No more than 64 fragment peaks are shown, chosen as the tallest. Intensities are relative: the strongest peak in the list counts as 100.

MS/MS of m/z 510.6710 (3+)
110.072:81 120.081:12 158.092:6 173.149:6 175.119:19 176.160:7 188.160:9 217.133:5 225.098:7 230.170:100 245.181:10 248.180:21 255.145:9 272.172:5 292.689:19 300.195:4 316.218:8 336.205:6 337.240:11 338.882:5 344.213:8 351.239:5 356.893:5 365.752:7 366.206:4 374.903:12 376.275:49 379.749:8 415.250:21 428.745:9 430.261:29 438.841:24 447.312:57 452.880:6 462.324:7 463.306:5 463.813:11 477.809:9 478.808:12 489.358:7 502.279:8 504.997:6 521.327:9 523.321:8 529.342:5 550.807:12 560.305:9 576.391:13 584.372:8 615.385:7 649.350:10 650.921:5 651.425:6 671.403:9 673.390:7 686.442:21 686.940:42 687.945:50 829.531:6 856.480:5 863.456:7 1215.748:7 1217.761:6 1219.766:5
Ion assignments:
376.275	y1 +K(+229.16)
489.358	y2 +I
245.181	y2++
576.391	y3 +S
829.531	y6 +GPV
344.213	b1 +(+229.16)-N
351.239	b2++ +K(+229.16)
379.749	b3++ +G
477.809	b5++ +PV
521.327	b6++ +S
316.218	a1
504.997	precursor-NH3+++
230.170	whole tag
Peptide candidates: {"(+229.16)-NK(+229.16)GPVSIK(+229.16)": "confident"}
Modified residues: a TMT 6/10/11-plex tag on the N-terminus, a TMT 6/10/11-plex tag on K2 and a TMT 6/10/11-plex tag on K8; Calculated monoisotopic mass: 1528.9909 Da; Precursor error: +0.1 ppm; Explained intensity: 26%; Bond coverage: 6 of 7; From protein: Splicing factor 3A subunit 1 (Sf3a1, Q8K4Z5); Position in protein: 699-706; Protein's organism: Mus musculus; Precursor neutral mass: 1528.991 Da

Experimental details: Sampled organism(s): Mus musculus. Conditions of this sample: material: CD4+ T cell blasts; extract: streptavidin affinity purification; mixed: p110δ-AviTag vs control pull-down, unstimulated vs TCR-stimulated. For digestion, trypsin was used. The mass spectrometer used was Q Exactive Plus, with HCD as the fragmentation method.